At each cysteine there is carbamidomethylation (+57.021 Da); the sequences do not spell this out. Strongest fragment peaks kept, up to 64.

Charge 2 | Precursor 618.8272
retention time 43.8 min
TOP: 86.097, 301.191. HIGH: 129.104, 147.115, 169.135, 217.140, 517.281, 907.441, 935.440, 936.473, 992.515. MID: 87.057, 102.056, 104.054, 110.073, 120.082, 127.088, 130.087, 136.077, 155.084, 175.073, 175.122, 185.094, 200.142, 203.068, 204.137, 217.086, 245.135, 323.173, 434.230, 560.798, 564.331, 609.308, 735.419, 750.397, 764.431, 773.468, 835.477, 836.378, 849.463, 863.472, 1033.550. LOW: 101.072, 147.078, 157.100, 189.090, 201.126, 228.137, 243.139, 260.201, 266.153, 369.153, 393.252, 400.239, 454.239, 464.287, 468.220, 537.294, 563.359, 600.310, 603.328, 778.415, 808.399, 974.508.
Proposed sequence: LMEGAGDVAFVK
Certainty: high
Next best: -
PTMs: none; Bonds covered: 7 of 11; Protein: Serotransferrin (TF, Q29443); Protein's organism: Bos taurus
Peak annotations:
86.097	immonium L/I
102.056	immonium E
104.054	immonium M
120.082	immonium F
129.104	y1-H2O+
130.087	y1-NH3+
147.115	y1+
217.140	a2+
245.135	b2+
393.252	y3+
464.287	y4+
563.359	y5+
735.419	y7+
863.472	y9+
974.508	y10-H2O+
992.515	y10+

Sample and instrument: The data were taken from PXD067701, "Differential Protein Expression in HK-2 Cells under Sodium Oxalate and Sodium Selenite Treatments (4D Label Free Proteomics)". Taxon: Homo sapiens. Conditions of this sample: strain: HK-2; material: cells. Enzymatic digestion was performed using trypsin. Data were collected with HCD fragmentation on Q Exactive.